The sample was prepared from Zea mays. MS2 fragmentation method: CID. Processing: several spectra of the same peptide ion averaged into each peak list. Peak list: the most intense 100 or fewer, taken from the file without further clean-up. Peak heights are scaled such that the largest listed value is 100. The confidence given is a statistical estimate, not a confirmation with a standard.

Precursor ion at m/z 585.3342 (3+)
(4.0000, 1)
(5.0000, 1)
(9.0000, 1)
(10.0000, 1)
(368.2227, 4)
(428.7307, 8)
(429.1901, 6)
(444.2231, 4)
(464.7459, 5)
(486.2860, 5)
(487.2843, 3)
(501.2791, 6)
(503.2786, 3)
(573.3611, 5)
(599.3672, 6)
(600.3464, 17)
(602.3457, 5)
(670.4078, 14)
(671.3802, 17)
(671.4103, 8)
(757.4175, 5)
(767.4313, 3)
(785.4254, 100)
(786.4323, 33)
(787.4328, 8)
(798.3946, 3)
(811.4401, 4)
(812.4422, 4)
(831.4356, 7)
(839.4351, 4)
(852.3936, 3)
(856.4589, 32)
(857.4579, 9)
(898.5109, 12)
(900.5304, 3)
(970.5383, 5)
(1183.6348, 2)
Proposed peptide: KVC(+57.02)LVANAIDALELPK (99%)
Modifications: carbamidomethylation on C3
Ion assignments: b7 (785.4254), b7 iso1 (786.4323), b8 (856.4589), b5 (600.3464), b6 (671.3802), y6 (670.4078), y8 (898.5109), b8 iso1 (857.4579), b7 iso2 (787.4328), y6 iso1 (671.4103), b8^2 (428.7307), internal DALE (429.1901), b4 (501.2791), y5 (599.3672), y4 (486.2860), b8-NH3 (839.4351), internal C(+57.02)LVA (444.2231), y4 iso1 (487.2843)